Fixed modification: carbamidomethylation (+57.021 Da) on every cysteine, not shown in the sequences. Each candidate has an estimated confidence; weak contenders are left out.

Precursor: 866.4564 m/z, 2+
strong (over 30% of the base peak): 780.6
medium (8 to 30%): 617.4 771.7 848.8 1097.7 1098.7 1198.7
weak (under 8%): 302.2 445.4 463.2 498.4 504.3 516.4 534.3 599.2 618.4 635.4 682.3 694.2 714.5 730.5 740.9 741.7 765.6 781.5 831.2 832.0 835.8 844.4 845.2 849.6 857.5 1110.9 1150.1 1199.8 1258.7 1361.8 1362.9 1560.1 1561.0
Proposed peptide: ATPTYTPGNVILSDFK[Label:13C(6)15N(2)]
Match probability: 0.99
PTMs: a heavy SILAC label on K16
Calculated monoisotopic mass: 1730.8971 Da
Bonds covered: 8 of 15
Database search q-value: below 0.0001
From protein: Phage major head protein (NWMN_0294, A0A0H3K6S6)
Taxon: Staphylococcus aureus
Neutral mass: 1730.898 Da
Ions assigned: [(302.2, "y2"), (504.3, "y4"), (516.4, "b5-H2O"), (534.3, "b5"), (617.4, "y5 or b6-H2O"), (635.4, "b6"), (714.5, "b7-H2O"), (730.5, "y6"), (771.7, "y14-H2O^2"), (780.6, "y14^2"), (831.2, "y15^2"), (857.5, "p-H2O^2"), (1097.7, "y10"), (1098.7, "y10 13C"), (1198.7, "y11"), (1199.8, "y11 13C"), (1361.8, "y12"), (1362.9, "y12 13C")]

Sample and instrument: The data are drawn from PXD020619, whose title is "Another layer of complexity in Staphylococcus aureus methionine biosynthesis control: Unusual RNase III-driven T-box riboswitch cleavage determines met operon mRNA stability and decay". In terms of species, the sample is from Staphylococcus aureus subsp. aureus str. Newman. Conditions of this sample: strain: Newman; material: cells; medium: chemically defined medium without methionine; treatment: methionine addition after methionine deprivation; dose: 10 mM methionine. The peptides come from proteins digested with trypsin. Expect fragment mass errors of up to 0.5 m/z.